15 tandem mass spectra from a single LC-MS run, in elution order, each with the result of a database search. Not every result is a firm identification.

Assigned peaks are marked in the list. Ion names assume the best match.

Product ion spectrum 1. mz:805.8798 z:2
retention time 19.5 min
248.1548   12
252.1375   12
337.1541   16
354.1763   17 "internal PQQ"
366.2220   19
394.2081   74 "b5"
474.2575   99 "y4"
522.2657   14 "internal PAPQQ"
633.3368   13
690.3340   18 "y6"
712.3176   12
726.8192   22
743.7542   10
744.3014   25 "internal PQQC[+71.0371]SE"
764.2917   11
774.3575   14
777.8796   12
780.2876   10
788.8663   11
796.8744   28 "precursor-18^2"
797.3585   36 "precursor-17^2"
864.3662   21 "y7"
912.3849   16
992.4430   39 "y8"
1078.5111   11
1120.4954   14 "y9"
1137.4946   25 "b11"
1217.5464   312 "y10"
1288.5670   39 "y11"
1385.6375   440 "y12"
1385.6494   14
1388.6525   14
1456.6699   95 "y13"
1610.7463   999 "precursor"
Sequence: GPAPAPQQC[+71.0371]SEPETK, almost certain
Matched intensity: 91%
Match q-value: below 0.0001

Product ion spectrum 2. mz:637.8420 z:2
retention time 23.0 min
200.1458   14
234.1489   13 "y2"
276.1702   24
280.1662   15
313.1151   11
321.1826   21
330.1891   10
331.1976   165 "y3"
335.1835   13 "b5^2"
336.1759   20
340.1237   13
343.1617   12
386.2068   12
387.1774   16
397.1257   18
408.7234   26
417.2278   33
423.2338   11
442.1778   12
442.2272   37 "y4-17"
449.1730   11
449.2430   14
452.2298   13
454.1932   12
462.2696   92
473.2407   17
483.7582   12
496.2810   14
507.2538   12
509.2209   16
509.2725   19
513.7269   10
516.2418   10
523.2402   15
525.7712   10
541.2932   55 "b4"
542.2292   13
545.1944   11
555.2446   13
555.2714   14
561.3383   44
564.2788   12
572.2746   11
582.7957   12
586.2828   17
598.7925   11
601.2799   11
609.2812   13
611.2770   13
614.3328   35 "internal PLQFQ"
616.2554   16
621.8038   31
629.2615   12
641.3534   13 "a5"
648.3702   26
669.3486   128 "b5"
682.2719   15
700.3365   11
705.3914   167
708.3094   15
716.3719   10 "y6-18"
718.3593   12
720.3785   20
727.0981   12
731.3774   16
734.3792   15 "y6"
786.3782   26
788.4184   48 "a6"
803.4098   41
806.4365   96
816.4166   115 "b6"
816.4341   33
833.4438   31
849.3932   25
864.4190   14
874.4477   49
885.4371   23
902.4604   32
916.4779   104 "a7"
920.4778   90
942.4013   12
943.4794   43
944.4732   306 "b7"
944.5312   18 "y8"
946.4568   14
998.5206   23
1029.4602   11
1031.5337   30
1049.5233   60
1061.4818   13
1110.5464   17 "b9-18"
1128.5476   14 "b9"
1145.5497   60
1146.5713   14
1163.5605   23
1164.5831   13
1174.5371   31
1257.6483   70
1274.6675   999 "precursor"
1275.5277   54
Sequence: C[+71.0371]RPLQFQPSK, almost certain
Matched intensity: 51%
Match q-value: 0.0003

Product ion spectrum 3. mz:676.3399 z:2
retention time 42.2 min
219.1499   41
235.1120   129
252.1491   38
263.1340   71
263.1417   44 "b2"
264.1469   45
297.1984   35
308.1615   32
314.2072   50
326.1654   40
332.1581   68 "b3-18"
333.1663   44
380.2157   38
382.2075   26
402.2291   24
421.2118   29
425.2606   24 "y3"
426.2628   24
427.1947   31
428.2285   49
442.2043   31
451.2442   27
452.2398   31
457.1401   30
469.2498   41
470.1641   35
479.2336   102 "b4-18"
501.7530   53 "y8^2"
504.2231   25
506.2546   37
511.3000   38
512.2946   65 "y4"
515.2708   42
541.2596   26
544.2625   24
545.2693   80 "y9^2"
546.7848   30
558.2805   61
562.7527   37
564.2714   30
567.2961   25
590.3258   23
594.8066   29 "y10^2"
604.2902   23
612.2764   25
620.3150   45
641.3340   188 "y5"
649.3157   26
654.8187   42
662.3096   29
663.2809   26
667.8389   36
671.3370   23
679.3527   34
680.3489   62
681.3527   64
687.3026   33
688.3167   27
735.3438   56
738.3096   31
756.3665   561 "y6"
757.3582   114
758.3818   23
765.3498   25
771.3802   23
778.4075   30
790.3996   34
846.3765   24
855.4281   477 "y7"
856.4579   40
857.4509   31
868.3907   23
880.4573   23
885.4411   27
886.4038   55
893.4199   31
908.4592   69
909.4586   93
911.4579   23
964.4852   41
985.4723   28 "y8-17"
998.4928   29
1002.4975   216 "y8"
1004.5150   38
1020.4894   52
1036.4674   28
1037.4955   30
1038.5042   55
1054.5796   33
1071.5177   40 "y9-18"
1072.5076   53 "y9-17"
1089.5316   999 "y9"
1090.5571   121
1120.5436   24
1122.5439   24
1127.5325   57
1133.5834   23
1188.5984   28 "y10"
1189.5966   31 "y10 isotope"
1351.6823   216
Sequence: YVSFVDESHIR, almost certain
Matched intensity: 48%
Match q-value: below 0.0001
Probable co-eluting peptide: SLLETQYQNVR, 2+, precursor 675.86. Ions: b3 = 314.2072; y5 = 679.3527; y7 = 908.4592; y8 = 1037.4955

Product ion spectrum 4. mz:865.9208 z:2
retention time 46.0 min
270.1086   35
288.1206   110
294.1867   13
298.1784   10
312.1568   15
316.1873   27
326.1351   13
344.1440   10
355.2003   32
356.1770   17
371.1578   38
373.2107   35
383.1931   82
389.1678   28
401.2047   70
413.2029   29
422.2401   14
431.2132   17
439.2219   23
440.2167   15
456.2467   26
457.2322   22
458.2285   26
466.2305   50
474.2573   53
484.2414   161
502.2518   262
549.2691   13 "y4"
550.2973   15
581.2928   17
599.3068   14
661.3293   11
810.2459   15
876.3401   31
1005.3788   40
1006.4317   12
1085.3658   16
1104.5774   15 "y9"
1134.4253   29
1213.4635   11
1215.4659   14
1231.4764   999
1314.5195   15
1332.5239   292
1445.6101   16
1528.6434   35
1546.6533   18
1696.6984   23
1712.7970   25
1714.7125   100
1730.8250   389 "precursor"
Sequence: [-17.0265]-QGLETDNKELAC[+71.0371]EVK, about even

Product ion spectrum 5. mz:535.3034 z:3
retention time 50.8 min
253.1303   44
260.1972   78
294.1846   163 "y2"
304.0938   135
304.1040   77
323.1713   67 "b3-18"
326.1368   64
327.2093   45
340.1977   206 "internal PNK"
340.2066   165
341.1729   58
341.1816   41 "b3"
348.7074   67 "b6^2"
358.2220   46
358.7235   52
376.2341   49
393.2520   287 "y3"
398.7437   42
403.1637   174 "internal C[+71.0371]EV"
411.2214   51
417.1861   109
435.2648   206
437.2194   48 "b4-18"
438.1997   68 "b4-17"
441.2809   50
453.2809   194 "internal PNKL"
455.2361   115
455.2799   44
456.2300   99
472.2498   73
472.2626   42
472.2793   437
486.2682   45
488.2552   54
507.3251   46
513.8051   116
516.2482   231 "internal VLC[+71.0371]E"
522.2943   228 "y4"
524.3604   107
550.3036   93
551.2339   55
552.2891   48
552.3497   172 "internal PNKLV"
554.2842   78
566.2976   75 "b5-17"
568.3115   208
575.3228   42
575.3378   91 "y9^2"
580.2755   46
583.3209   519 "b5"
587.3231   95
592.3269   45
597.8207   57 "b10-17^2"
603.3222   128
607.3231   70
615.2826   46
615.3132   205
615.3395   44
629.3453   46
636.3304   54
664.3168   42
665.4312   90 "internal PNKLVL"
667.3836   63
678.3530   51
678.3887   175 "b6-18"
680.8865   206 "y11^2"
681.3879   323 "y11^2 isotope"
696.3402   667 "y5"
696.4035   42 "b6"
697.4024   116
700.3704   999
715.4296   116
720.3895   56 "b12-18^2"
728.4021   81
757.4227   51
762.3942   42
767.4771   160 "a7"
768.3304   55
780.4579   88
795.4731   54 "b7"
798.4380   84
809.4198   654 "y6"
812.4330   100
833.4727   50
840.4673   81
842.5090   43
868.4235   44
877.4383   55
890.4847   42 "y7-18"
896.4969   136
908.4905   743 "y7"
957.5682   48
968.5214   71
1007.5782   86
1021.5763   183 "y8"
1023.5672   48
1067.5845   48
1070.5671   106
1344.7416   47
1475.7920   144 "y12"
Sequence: KDPNKLVLC[+71.0371]EVFK, almost certain
Matched intensity: 49%
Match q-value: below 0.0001

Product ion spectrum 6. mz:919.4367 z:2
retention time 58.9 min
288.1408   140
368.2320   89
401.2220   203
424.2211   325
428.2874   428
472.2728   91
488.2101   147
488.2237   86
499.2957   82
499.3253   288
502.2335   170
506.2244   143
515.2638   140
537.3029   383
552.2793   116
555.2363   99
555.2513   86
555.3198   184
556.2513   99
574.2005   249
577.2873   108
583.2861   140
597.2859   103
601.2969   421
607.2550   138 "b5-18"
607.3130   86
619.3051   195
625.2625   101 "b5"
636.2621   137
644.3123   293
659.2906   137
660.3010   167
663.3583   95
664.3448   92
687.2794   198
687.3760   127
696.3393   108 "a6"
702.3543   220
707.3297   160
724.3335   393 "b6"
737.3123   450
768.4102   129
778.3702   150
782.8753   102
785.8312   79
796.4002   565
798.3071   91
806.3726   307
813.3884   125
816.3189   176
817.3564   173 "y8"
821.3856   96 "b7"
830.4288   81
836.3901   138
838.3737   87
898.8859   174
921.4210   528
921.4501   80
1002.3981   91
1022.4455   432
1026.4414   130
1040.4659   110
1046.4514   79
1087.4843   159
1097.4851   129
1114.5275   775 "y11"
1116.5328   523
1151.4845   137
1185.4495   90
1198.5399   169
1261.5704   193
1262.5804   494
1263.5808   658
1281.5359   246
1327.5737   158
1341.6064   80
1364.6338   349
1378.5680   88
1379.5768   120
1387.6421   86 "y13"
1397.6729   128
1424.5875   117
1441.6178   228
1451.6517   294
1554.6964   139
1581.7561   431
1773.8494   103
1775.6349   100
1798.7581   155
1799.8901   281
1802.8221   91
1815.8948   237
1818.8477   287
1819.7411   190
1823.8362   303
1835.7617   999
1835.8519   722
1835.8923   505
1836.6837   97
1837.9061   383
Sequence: SYSLC[+71.0371]VPVTPDAGC[+71.0371]GAR, highly likely
Matched intensity: 9%
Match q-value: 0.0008

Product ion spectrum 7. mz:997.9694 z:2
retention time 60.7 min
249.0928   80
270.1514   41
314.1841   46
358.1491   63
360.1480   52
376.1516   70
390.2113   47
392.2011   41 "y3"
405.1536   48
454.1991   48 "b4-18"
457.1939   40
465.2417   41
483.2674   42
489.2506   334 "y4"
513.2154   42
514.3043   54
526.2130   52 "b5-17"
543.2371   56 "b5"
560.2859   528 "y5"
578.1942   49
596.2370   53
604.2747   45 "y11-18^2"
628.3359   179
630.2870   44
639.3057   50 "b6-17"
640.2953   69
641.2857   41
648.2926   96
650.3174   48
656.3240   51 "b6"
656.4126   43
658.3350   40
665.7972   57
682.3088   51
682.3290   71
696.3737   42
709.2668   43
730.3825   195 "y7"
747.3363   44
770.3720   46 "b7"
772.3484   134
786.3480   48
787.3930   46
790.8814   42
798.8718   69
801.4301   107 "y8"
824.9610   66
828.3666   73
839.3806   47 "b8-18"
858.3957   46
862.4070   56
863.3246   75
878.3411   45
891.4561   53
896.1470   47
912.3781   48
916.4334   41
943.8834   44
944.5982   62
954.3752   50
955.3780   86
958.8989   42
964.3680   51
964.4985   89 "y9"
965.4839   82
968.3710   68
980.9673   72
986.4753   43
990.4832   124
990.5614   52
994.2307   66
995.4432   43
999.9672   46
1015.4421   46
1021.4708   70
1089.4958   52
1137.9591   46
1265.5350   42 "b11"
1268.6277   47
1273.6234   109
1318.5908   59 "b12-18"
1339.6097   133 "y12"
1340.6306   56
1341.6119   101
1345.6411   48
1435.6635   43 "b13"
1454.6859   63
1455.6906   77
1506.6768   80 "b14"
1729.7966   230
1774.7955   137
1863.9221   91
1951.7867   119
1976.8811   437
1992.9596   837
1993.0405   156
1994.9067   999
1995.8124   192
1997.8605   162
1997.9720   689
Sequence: ENLDALNSC[+71.0371]YAAVAPC[+71.0371]AK, almost certain
Matched intensity: 20%
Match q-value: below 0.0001

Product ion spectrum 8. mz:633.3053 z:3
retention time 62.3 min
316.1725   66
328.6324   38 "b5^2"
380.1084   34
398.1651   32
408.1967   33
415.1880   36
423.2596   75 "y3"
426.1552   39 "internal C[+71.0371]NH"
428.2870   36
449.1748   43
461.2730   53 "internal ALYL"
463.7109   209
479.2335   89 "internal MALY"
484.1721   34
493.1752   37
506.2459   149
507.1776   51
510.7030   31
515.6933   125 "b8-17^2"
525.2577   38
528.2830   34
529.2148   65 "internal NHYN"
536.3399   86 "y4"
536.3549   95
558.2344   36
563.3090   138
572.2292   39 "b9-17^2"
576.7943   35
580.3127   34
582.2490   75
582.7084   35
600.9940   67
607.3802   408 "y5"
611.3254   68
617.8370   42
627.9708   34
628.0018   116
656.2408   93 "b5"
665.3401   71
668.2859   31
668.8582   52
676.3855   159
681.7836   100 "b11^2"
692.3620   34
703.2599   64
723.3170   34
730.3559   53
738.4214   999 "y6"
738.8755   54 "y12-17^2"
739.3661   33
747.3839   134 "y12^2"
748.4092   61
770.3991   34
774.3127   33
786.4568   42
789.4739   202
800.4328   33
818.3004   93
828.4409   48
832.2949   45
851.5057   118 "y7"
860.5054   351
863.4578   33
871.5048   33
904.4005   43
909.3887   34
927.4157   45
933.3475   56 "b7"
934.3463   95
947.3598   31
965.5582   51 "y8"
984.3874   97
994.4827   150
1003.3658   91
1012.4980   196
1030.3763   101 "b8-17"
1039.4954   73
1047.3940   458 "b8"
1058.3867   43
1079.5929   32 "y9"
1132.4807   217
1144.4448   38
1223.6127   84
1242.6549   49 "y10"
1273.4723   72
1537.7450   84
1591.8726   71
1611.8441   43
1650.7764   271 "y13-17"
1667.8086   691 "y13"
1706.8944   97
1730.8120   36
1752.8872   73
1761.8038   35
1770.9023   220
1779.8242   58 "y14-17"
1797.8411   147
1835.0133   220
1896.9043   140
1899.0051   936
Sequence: TEC[+71.0371]NHYNNIMALYLK, almost certain
Matched intensity: 39%
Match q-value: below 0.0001

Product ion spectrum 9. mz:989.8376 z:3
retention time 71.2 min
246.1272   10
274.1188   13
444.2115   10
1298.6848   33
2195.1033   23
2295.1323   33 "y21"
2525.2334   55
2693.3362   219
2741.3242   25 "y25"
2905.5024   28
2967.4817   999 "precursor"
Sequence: ILEM[+15.9949]GITGPEGHALSRPEELEAEAVFR, about even

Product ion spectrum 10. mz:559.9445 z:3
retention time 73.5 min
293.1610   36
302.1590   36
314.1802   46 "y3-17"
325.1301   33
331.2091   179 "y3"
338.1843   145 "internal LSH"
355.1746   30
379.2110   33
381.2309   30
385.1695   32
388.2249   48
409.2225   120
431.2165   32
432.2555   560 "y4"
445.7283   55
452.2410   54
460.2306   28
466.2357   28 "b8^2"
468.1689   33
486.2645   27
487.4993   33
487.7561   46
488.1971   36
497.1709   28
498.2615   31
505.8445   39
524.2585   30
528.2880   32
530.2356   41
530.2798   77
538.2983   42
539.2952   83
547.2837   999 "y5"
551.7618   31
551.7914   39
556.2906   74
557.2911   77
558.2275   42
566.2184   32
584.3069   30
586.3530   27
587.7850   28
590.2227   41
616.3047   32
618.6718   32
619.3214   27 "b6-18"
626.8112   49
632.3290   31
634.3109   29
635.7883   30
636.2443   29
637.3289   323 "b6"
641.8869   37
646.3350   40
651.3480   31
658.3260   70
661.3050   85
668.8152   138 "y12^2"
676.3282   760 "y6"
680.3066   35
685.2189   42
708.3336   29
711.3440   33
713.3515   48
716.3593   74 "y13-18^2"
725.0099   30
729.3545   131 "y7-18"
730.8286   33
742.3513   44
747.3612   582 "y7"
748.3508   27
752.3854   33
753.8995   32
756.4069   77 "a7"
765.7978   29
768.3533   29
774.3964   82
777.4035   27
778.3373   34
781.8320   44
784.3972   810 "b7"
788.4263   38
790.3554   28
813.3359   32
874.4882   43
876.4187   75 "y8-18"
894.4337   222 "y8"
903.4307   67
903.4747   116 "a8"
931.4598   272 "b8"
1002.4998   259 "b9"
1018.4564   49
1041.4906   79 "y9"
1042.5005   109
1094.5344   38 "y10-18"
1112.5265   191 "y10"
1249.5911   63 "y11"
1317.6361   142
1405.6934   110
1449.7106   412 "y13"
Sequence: DLLSHAFFAEDTGVR, almost certain
Matched intensity: 67%
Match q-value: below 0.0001

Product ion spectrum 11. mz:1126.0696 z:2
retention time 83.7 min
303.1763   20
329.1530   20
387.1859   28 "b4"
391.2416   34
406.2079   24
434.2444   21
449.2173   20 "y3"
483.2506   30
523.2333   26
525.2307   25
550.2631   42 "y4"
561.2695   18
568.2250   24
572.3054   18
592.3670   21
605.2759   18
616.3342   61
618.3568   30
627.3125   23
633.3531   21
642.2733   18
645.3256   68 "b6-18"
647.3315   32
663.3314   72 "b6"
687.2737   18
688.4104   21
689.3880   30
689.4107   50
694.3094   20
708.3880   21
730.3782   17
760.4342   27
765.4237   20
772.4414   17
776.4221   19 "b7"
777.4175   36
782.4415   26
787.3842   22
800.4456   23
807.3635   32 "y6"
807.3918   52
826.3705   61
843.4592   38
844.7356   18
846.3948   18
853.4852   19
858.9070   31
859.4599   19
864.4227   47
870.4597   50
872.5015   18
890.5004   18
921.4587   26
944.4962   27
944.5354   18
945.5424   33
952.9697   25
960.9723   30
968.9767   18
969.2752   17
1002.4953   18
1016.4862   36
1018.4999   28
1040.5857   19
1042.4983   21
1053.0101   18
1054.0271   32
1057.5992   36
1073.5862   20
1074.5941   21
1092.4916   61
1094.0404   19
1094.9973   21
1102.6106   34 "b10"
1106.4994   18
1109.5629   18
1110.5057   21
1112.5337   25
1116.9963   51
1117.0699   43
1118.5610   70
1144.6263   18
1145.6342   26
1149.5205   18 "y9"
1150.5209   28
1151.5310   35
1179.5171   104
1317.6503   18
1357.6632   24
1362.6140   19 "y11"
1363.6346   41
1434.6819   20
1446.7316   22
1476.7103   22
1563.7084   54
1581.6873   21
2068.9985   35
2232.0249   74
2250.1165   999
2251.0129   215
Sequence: SLGELYILNVNDIQETC[+71.0371]QK, highly likely
Matched intensity: 9%
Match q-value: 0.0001

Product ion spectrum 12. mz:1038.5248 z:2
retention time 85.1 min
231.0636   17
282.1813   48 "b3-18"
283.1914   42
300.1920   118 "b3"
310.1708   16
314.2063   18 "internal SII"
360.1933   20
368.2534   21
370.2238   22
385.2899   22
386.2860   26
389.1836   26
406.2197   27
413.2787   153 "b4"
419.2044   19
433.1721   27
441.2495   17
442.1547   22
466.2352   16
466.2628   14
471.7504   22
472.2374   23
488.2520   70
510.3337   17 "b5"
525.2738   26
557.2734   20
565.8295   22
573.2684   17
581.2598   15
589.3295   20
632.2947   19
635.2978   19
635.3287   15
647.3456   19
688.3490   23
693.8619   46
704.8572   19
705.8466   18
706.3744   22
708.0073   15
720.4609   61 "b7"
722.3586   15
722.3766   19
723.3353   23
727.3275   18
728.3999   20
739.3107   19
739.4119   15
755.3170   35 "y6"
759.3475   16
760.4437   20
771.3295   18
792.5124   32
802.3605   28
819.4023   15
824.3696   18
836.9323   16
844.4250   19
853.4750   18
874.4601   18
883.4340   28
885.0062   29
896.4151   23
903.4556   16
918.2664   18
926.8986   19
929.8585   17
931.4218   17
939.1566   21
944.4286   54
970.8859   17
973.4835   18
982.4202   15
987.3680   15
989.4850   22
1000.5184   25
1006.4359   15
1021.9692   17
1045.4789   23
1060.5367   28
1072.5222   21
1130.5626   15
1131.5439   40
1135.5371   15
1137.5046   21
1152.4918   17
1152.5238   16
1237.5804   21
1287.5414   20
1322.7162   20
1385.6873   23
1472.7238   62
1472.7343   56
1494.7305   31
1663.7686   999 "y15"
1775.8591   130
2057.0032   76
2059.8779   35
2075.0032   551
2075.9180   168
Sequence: VSIIPPIALNSTDSDGFC[+71.0371]R, highly likely
Matched intensity: 33%
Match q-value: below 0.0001

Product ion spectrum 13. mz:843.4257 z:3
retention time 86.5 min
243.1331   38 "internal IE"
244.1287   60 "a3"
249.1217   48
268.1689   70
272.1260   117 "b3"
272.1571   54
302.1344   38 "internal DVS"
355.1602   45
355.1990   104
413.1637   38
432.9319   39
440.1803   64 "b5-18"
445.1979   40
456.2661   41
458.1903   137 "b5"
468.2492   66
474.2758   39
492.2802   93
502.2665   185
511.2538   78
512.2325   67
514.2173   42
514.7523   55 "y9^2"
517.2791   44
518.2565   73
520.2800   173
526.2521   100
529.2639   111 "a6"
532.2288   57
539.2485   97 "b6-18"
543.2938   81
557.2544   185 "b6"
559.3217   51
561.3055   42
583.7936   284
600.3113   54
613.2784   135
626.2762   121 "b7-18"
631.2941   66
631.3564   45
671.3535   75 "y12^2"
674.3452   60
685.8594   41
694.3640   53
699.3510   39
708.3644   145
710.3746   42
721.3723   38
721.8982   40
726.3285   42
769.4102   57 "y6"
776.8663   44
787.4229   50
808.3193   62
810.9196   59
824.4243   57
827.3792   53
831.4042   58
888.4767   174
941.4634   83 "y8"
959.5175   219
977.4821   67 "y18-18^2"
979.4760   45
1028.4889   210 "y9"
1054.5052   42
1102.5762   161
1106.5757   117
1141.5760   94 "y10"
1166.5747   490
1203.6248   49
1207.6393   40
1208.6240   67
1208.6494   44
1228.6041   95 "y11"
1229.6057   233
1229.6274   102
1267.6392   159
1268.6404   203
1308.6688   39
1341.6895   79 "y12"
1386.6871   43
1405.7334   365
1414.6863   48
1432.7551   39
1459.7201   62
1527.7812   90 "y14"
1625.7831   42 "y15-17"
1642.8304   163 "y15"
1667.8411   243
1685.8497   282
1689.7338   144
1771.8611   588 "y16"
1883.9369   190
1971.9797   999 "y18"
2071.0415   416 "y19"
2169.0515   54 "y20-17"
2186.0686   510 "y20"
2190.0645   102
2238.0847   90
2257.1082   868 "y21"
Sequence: DGVADVSIEDSVISLSGDHC[+71.0371]IIGR, almost certain
Matched intensity: 44%
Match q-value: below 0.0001

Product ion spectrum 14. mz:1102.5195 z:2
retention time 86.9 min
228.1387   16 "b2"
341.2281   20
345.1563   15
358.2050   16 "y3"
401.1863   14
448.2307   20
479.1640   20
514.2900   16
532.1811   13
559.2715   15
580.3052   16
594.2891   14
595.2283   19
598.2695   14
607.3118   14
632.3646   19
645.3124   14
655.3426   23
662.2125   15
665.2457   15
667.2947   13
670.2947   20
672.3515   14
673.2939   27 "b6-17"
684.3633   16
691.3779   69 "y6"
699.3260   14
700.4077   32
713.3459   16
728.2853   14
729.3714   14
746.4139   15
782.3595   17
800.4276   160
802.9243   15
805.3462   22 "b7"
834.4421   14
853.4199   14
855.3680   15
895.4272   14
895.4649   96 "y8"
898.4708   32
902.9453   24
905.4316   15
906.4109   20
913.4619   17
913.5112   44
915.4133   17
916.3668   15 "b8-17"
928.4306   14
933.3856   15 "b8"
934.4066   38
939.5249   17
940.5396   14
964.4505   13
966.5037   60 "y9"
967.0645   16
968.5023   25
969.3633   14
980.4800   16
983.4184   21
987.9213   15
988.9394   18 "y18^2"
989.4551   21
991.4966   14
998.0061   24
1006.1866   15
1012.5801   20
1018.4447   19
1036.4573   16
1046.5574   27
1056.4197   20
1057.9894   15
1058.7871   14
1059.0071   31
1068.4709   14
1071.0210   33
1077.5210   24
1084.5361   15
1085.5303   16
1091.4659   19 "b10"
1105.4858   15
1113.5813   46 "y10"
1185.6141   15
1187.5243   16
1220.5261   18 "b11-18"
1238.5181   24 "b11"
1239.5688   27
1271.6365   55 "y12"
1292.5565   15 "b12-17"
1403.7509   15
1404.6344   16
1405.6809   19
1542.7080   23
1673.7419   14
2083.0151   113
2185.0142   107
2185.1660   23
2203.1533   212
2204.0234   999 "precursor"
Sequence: NLIDSM[+15.9949]DQSAFAGFSFVNPK, highly likely
Matched intensity: 43%
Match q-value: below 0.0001

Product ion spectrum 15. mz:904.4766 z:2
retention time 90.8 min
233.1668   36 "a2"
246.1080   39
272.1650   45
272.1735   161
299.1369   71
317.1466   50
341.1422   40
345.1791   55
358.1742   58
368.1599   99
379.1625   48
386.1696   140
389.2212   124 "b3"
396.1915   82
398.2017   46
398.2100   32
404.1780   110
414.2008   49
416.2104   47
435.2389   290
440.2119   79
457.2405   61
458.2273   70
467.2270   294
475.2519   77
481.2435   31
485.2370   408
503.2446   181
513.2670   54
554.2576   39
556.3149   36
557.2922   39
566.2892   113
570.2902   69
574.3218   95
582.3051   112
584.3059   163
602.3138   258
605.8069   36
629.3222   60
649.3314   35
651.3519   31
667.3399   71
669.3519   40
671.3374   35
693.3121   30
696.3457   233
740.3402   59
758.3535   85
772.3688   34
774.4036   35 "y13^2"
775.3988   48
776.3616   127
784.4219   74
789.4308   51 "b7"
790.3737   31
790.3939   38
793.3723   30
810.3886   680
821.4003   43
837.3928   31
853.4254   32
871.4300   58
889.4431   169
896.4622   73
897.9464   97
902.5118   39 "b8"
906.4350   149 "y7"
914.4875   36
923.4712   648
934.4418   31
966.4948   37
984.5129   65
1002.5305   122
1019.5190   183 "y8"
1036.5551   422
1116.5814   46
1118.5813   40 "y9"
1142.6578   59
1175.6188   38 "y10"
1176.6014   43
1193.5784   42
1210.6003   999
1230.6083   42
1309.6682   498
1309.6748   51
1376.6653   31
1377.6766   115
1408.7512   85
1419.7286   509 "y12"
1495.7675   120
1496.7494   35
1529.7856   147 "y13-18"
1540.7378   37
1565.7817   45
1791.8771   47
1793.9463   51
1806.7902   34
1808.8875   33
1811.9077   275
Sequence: LFQPFGVIDEC[+71.0371]TVLR, highly likely
Matched intensity: 12%
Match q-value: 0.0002

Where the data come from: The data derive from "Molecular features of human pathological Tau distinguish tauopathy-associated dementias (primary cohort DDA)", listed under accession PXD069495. The sample analysed here came from Homo sapiens. Pathological Tau was isolated from post-mortem brains of people with different tauopathies (Alzheimer disease, familial AD, chronic traumatic encephalopathy, corticobasal degeneration, Pick's disease, progressive supranuclear palsy, dementia with Lewy bodies) and healthy controls to map disease-specific post-translational modifications. This subset holds data-dependent acquisition runs of sarkosyl-insoluble Tau fractions from Alzheimer disease and chronic traumatic encephalopathy cases. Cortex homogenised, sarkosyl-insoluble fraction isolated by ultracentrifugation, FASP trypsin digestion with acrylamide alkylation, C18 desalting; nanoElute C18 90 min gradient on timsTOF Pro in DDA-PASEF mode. The sample: material: cerebral cortex; clinical group: chronic traumatic encephalopathy; extract: sarkosyl-insoluble fraction. The protease here was trypsin. The peptides were measured on timsTOF Pro.